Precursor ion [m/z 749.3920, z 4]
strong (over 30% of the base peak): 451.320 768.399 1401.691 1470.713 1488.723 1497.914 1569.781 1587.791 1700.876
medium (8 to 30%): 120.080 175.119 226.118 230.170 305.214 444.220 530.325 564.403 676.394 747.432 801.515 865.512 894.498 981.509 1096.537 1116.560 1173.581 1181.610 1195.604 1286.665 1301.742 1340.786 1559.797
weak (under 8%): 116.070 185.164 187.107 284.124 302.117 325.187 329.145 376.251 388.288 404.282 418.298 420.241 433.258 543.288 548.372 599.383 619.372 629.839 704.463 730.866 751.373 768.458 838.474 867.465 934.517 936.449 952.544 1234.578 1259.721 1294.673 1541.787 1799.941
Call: [+304.2071]-DRPQEADGIDSVIVVDNVPQVGPDR
Estimated probability: 0.99
Lower-ranked matches: nothing close
Calculated monoisotopic mass: 2993.5379 Da; Backbone bonds with an ion: 16 of 24; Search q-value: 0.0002; From protein: Eukaryotic translation initiation factor 3 subunit B (Eif3b, Q8JZQ9); Observed mass: 2993.539 Da
Peak labels: y1 175.119; int SV 187.107; int PQ 226.118; intact tag 305.214; int VPQ 325.187; int QEA 329.145; b1 420.241; y4 444.220; y5 543.288; y7-NH3 751.373; y7 768.399; y8 867.465; y9 981.509; y10 1096.537; b7 1116.560; b8 1173.581; y11 1195.604; b9 1286.665; y12 1294.673; b10 1401.691; b11-H2O 1470.713; b11 1488.723; a12 1559.797; b12-H2O 1569.781; b12 1587.791; b13 1700.876; b14 1799.941
Likely also present: [+304.2071]-VTNGAFTGEISPGM[+15.9949]IK[+304.2071] [z=3] - y1 451.320; y2 564.403; b3 619.372; b4 676.394; b5 747.432; y4 768.458; y5 865.512; b6 894.498; y6 952.544; b9 1181.610

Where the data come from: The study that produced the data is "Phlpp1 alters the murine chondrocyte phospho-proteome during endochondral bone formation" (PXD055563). Sample origin: Mus musculus. Experimental condition: material: chondrocytes; extract: phosphopeptide enriched (Fe-NTA); fraction: 11. Proteins were digested with trypsin. Tandem mass spectra were obtained on Orbitrap Fusion Lumos.